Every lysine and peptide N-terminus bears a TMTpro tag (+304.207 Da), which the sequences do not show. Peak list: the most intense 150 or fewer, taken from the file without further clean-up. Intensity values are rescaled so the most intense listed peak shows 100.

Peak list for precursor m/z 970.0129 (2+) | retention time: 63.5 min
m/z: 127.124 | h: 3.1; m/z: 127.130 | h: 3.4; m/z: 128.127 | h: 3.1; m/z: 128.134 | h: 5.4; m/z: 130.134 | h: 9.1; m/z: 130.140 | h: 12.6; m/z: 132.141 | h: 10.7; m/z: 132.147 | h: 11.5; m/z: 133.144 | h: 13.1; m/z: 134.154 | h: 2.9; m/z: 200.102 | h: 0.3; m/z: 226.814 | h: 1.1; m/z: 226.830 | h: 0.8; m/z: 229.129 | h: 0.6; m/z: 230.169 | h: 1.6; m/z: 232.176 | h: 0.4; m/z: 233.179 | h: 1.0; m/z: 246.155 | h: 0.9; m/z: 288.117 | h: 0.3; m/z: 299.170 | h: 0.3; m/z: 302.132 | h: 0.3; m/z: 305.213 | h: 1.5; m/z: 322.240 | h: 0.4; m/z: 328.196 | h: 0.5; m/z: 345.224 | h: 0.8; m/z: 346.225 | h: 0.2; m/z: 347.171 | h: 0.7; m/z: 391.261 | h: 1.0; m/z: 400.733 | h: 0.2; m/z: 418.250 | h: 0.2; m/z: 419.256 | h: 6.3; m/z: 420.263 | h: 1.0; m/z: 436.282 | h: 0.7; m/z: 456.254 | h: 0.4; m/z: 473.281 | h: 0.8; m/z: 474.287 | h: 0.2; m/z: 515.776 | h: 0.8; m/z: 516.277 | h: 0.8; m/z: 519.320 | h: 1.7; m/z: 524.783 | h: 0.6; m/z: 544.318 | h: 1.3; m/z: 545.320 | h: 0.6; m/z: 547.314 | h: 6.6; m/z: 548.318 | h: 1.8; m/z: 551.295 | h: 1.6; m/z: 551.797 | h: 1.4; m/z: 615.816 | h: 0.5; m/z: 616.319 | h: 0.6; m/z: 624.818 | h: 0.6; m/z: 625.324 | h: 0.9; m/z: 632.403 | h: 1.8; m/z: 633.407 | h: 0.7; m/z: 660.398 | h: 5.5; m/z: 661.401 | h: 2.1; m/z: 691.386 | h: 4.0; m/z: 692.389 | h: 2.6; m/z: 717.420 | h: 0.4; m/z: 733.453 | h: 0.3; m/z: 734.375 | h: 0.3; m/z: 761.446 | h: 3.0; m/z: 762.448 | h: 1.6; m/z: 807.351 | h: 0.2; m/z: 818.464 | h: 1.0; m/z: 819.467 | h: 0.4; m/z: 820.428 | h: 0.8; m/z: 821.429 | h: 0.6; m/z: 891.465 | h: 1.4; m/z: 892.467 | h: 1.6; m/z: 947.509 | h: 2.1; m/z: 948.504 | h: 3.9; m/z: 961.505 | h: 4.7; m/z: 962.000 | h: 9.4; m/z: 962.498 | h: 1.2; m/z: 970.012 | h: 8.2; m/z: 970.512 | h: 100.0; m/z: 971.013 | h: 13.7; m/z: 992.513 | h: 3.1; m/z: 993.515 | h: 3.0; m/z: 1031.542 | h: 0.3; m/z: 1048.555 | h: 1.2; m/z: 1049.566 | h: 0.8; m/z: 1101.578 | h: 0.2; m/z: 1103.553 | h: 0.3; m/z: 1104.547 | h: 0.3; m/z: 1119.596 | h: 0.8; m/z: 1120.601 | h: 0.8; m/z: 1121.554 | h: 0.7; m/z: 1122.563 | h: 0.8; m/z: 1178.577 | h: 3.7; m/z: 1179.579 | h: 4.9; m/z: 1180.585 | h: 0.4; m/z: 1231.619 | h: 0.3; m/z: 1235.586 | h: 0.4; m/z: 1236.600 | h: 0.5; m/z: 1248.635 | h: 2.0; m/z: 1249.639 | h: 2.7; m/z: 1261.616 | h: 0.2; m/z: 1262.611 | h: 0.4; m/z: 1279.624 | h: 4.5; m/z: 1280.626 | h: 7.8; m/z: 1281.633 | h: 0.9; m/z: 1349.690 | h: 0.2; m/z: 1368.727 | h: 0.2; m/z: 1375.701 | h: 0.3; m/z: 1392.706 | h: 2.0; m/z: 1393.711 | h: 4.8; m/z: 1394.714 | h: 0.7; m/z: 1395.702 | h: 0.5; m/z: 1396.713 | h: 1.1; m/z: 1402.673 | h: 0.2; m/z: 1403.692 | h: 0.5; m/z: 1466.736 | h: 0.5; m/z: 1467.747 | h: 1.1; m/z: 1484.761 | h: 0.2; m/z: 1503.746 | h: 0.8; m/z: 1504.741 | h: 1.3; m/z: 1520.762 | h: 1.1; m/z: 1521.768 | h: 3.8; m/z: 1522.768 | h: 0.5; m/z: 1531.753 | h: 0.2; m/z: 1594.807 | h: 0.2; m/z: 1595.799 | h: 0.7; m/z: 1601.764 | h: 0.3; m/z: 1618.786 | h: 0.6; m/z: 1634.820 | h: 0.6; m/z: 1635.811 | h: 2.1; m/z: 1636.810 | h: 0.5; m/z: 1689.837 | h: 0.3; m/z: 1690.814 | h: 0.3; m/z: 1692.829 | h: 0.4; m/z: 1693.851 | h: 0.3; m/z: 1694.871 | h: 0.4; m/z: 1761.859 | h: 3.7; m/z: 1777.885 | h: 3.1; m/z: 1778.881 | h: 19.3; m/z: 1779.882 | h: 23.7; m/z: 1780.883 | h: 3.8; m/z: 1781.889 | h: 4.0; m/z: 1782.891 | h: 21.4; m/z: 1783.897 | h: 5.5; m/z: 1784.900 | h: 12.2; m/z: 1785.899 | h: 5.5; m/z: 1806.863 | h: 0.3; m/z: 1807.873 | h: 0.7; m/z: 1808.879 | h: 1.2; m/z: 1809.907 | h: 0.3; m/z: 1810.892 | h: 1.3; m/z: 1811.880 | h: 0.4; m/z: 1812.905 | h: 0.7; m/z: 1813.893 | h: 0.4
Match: NQLTGETAEFAQVAR (prob. 99%)
PTMs: only the fixed ones
Theoretical neutral mass: 1938.0131 Da
Share of listed intensity explained: 42%
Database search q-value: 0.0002
From protein: Aconitate hydratase A (leuC, Q6MJJ3)
Taxon: Bdellovibrio bacteriovorus
Precursor neutral mass: 1938.011 Da
Ions assigned:
* 246.155 = y2
* 345.224 = y3
* 473.281 = y4
* 544.318 = y5
* 691.386 = y6
* 820.428 = y7
* 891.465 = y8
* 992.513 = y9
* 1121.554 = y10
* 1178.577 = y11
* 1279.624 = y12
* 1392.706 = y13
* 1520.762 = y14
* 419.256 = b1
* 547.314 = b2
* 660.398 = b3
* 761.446 = b4
* 818.464 = b5
* 947.509 = b6
* 1048.555 = b7
* 1119.596 = b8
* 1248.635 = b9
* 1466.736 = b11
* 1594.807 = b12
* 229.129 = y2-NH3
* 328.196 = y3-NH3
* 456.254 = y4-NH3
* 1103.553 = y10-H2O
* 1261.616 = y12-H2O
* 1503.746 = y14-NH3
* 1101.578 = b8-H2O
* 1231.619 = b9-NH3
* 391.261 = a1
* 519.320 = a2
* 632.403 = a3
* 733.453 = a4
* 961.505 = prec-NH3^2
* 970.012 = prec^2
* 288.117 = int. TGE
* 299.170 = int. AQV
* 302.132 = int. ETA
* 347.171 = int. FAQ
* 305.213 = cleaved tag
* 127.124 = reporter
* 127.130 = reporter
* 128.127 = reporter
* 128.134 = reporter
* 130.134 = reporter
* 130.140 = reporter
* 132.141 = reporter
* 132.147 = reporter
* 133.144 = reporter
* 134.154 = reporter
* 346.225 = y3 13C
* 420.263 = b1 13C
* 474.287 = y4 13C
* 545.320 = y5 13C
* 548.318 = b2 13C
* 633.407 = a3 13C
* 661.401 = b3 13C
* 692.389 = y6 13C
* 762.448 = b4 13C
* 819.467 = b5 13C
* 821.429 = y7 13C
* 892.467 = y8 13C
* 962.000 = prec-NH3^2 13C
* 962.498 = prec-NH3^2 13C2
* 993.515 = y9 13C
* 1049.566 = b7 13C
* 1104.547 = y10-H2O 13C
* 1120.601 = b8 13C
* 1122.563 = y10 13C
* 1179.579 = y11 13C
* 1180.585 = y11 13C2
* 1249.639 = b9 13C
* 1504.741 = y14-NH3 13C

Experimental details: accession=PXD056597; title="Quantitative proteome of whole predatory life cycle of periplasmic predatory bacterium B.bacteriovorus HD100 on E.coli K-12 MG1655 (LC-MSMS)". Organism: Bdellovibrio bacteriovorus HD100. The study measures the proteome of the predatory bacterium Bdellovibrio bacteriovorus HD100 across its whole predatory life cycle on Escherichia coli K-12 MG1655 prey, sampling from 15 min to 7 h after mixing, plus attack-phase predator and prey-only controls. Each biological replicate (five in total) was TMTpro 18-plex labelled with a pooled reference, then fractionated at high pH before LC-MS/MS. Sample conditions: strain: HD100 and K-12 MG1655; material: cell pellet; genotype: wild type; medium: Ca/HEPES buffer. Digested with trypsin. Analysis was carried out on Orbitrap Fusion Lumos.